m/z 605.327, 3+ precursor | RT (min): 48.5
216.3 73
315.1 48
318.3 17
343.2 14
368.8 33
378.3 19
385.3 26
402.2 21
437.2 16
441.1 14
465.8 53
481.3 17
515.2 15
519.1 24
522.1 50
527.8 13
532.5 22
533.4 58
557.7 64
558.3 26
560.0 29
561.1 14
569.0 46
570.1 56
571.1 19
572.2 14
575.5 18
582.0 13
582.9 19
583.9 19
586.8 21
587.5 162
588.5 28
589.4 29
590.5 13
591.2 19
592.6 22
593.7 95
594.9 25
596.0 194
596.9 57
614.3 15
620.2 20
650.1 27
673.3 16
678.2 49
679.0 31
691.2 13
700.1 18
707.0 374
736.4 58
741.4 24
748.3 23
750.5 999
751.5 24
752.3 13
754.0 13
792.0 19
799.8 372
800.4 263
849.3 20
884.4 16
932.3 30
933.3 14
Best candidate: TNVSGGAIALGHPLGGSGSR[+6.0201] (confidence 0.99)
Modified residues: a heavy SILAC label on R20
Elemental formula: C69[13C]6H126N26O26
Calculated mass: 1812.9538 Da
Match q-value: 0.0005
Protein match: 3-ketoacyl-CoA thiolase, mitochondrial (Acaa2, Q8BWT1)
Measured neutral mass: 1812.959 Da
Order not shown by the fragments: T1-N2, I8-H12, P13-R20
Peak assignments: 216.3 b2, 315.1 b3, 368.8 y8++, 385.3 b4-NH3, 402.2 b4, 587.5 b7, 650.1 y14++, 707.0 y16++, 736.4 y8, 750.5 y17++, 799.8 y18++

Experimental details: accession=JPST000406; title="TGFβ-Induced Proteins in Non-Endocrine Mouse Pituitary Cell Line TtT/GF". Source species: Mus musculus. Sample details: strain: TtT/GF; material: cultured cells; silac mix: vehicle (light) and SB431542 TGFβ receptor I inhibitor (heavy); fraction: fraction 22. The proteins had been digested by trypsin. What were the spectra measured on? LTQ Orbitrap. The fragment scans are low resolution (about ±0.5 m/z).